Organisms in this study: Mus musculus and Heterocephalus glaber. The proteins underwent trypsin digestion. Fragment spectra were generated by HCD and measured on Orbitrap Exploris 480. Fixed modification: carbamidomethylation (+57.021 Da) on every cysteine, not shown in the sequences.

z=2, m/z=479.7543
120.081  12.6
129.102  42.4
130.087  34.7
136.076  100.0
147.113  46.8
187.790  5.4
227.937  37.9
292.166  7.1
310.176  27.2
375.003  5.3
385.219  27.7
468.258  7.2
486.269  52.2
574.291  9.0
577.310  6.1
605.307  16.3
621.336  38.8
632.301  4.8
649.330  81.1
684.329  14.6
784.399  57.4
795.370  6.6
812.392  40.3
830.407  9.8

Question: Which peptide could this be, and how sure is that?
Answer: {"RLDTYYK": "95%"}

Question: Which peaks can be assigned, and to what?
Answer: y(1) +K (147.113), y(2) +Y (310.176), y(4) +TY (574.291), b(3) +RLD (385.219), b(4) +T (486.269), b(5) +Y (649.330), b(6) +Y (812.392), y(1)-H2O (129.102), y(1)-NH3 (130.087), y(2)-H2O (292.166), b(4)-H2O (468.258), b(5)-NH3 (632.301), b(6)-NH3 (795.370), a(5) (621.336), a(6) (784.399), Imm-Y (136.076)

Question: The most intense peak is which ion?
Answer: Peak at m/z 136.076, assigned Imm-Y: the immonium ion of tyrosine.

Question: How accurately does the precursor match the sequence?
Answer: Expected m/z 479.7533; deviation +2.2 ppm.

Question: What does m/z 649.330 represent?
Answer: The ion b(5) accounts for m/z 649.330: the first 5 residues (RLDTY), charge 1+.